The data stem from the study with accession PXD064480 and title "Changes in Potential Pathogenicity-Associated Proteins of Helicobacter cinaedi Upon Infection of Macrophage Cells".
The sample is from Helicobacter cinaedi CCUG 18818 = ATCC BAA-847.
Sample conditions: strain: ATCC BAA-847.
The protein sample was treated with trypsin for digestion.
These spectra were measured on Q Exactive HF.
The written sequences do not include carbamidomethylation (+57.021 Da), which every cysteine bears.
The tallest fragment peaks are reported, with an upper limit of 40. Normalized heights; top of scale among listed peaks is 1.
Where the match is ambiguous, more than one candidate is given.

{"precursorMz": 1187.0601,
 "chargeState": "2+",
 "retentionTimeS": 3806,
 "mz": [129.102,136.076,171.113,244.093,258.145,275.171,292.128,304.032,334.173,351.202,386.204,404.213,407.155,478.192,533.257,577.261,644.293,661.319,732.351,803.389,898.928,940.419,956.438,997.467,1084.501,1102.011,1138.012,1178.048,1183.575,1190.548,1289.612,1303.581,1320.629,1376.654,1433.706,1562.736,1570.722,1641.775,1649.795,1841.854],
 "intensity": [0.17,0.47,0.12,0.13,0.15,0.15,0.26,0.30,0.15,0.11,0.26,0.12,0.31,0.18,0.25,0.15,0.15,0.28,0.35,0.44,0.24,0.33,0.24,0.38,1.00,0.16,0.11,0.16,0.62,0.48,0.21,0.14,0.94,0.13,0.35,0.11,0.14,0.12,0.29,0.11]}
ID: VAYQDFSEIHVSGHAAQEEQK [99%]
Elemental formula: C103H153N29O36 | Theoretical neutral mass: 2372.1033 Da | Explained intensity: 94% | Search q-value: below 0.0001 | Source protein: Ribonuclease J (rnj, A0AAI8MQ03) | Location: 515-535 | Species: Helicobacter cinaedi | Residues the ladder does not order: V1-A2, G13-H14, Q20-K21
Ion assignments:
275.171,y2
404.213,y3
533.257,y4
661.319,y5
732.351,y6
803.389,y7
997.467,y9
1084.501,y10
1183.575,y11
1320.629,y12
1433.706,y13
1562.736,y14
1649.795,y15
898.928,y16^2+
956.438,y17^2+
1102.011,y19^2+
171.113,b2
334.173,b3
577.261,b5
940.419,b8
1190.548,b10
1289.612,b11
1376.654,b12
1570.722,b14
1641.775,b15
129.102,y1-H2O
258.145,y2-NH3
386.204,y3-H2O
644.293,y5-NH3
1303.581,y12-NH3
1178.048,p-H2O^2+
244.093,int QD
292.128,int YQ
407.155,int YQD
478.192,int AYQD
136.076,imm. Y